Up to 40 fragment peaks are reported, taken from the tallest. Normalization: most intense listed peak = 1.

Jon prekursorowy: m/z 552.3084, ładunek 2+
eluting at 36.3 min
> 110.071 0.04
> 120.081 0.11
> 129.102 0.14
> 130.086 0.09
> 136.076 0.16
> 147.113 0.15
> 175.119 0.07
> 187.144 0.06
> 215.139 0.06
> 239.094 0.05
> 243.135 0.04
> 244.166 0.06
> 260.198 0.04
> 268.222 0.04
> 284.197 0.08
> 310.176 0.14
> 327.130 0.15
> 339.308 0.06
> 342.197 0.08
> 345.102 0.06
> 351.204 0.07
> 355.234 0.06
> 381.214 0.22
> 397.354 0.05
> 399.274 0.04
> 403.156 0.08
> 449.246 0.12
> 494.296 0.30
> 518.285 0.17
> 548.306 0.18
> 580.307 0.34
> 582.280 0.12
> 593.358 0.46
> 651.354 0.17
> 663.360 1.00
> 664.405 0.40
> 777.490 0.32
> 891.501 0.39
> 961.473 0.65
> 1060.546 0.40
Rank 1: DPNLAVIAYK (confident)
Mods: none
Molecular formula: C51H82N12O15
Monoisotopic mass: 1102.6023 Da
Bonds covered: 7 of 9
Measured neutral mass: 1102.602 Da
Peak annotations:
y5 593.36
y6 664.41
y7 777.49
y4 494.30
y3 381.21
Imm-Y 136.08
b3 327.13
y1 147.11
y1-H2O 129.10
y2 310.18
y1-NH3 130.09
internal-LAV 284.20
internal-AVIA 355.23

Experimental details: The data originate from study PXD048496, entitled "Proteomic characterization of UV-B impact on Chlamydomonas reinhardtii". The sample was taken from Chlamydomonas reinhardtii. Sample details: material: cells, membrane-enriched pellet; treatment: UV-B; time: 16 h; medium: High Salt Medium. Cleaved with trypsin. The data come from Q Exactive HF.